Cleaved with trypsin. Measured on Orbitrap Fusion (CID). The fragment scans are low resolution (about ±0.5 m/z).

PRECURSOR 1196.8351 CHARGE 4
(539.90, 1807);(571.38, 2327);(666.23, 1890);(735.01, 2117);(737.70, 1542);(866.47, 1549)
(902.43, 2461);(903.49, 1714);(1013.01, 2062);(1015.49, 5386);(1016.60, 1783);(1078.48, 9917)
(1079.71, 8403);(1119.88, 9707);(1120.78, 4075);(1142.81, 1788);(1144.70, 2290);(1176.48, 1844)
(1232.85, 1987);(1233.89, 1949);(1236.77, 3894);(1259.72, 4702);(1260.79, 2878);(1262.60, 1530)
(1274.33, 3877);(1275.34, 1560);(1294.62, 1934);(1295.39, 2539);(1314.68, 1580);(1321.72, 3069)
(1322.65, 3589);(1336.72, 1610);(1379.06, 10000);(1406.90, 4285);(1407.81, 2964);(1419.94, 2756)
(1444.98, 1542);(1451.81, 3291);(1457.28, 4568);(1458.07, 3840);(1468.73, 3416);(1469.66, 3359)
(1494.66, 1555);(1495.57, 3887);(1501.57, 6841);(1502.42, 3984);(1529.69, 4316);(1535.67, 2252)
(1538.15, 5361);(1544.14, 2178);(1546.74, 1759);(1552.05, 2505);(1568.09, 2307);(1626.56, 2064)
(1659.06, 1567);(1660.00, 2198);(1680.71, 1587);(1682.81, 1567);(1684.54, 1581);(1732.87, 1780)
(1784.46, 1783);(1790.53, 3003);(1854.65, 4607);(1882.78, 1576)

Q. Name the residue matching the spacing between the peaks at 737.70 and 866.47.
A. Gap 128.77: glutamate (E), residue mass 129.04.

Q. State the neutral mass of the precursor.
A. In daltons, 4783.311, from (m/z − 1.00728) × 4.

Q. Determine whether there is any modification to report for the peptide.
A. Yes. To be listed: a TMT 6/10/11-plex tag on the N-terminus, a TMT 6/10/11-plex tag on K15 and carbamidomethylation on C23.

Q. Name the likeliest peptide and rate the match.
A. [TMT6plex]-EIVSEDIEDFEFTPK[TMT6plex]PEYEGPFC[Carbamidomethyl]VFNEPDEAHLIQR
Probability: 99%
Competing matches: -

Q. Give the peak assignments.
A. 666.23 = y5; 737.70 = y6; 866.47 = y7; 1078.48 = y9; 539.90 = y9++; 1321.72 = y11; 1468.73 = y12; 735.01 = y12++; 1274.33 = y21++; 1501.57 = y23++; 1552.05 = y24++; 1295.39 = y30+++; 571.38 = b3; 902.43 = b6; 1015.49 = b7; 1144.70 = b8; 1259.72 = b9; 1535.67 = b11; 1682.81 = b12; 1119.88 = b15++; 1232.85 = b17++; 1379.06 = b19++; 1529.69 = b22++; 1659.06 = b24++; 1457.28 = b33+++; 1406.90 = b10 or b20++; 903.49 = b6 iso1; 1016.60 = b7 iso1; 1260.79 = b9 iso1; 1469.66 = y12 iso1

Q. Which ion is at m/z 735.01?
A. The signal at m/z 735.01 is annotated y12++: the last 12 residues (FNEPDEAHLIQR), charge 2+.

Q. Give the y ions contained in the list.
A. y5, y6, y7, y9, y11, y12, y21, y23, y24 and y30.